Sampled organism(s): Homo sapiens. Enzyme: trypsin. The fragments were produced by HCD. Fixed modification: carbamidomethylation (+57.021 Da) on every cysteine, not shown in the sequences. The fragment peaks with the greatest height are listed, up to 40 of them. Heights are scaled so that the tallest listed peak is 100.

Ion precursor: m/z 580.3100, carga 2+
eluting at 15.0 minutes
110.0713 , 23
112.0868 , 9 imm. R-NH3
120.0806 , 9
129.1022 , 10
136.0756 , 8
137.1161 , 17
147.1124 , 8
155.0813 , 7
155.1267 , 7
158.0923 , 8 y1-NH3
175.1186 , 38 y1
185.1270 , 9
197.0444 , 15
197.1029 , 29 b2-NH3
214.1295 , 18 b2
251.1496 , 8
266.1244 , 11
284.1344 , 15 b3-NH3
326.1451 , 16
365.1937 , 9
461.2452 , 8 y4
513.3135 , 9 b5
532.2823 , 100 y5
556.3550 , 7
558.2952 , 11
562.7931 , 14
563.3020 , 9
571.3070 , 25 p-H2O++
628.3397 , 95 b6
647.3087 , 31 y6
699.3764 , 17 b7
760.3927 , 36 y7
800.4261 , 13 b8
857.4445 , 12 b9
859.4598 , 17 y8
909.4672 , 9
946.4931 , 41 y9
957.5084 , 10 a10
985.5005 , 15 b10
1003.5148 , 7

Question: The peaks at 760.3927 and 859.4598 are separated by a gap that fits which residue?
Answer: The distance between the peaks is 99.0671, which fits the residue mass of valine (V), 99.0684.

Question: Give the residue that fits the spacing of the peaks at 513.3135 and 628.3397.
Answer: The peaks are 115.0262 apart, matching aspartate (D) with residue mass 115.0269.

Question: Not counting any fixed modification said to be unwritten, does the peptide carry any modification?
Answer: No, nothing to report.

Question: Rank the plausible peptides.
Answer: {"GRSVLDATGQR": "almost certain"}

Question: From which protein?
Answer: Inactive rhomboid protein 2 (RHBDF2, Q6PJF5), residues 254 to 264.

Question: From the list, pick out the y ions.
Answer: y1, y4, y5, y6, y7, y8 and y9.